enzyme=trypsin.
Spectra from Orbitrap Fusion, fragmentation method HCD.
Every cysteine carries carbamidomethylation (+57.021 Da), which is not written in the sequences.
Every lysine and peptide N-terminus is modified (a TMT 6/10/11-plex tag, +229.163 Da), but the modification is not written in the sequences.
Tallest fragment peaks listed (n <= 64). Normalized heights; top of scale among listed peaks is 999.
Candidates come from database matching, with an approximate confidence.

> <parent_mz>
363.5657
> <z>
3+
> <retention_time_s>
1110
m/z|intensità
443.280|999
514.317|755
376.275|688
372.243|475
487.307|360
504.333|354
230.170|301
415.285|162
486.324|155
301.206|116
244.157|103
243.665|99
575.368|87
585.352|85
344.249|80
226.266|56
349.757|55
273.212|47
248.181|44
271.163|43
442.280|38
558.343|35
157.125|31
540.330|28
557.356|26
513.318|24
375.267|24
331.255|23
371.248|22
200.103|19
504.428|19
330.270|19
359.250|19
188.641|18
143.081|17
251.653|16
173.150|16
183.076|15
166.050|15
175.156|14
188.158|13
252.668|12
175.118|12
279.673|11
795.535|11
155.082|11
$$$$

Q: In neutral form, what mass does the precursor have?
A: 1087.675 Da; that is (m/z − 1.00728) times 3.

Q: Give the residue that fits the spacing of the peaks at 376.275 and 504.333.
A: The residue mass of glutamine (Q) is 128.059, which matches the gap of 128.058.

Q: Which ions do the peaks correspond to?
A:
mz,ion
376.275,y1 +K
188.641,y1²⁺
504.333,y2 +Q
252.668,y2²⁺
575.368,y3 +A
301.206,b1 +A
372.243,b2 +A
443.280,b3 +A
514.317,b4 +A
585.352,b5 +A
359.250,y1-NH3
486.324,y2-H2O
487.307,y2-NH3
244.157,y2-NH3²⁺
557.356,y3-H2O
558.343,y3-NH3
279.673,y3-NH3²⁺
273.212,a1
344.249,a2
415.285,a3
143.081,int AA
200.103,int AQ
230.170,tag ion

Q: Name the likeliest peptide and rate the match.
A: AAAAAQK (prob. 98%)

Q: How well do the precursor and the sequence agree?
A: A theoretical m/z of 363.5658 puts the error at -0.2 ppm.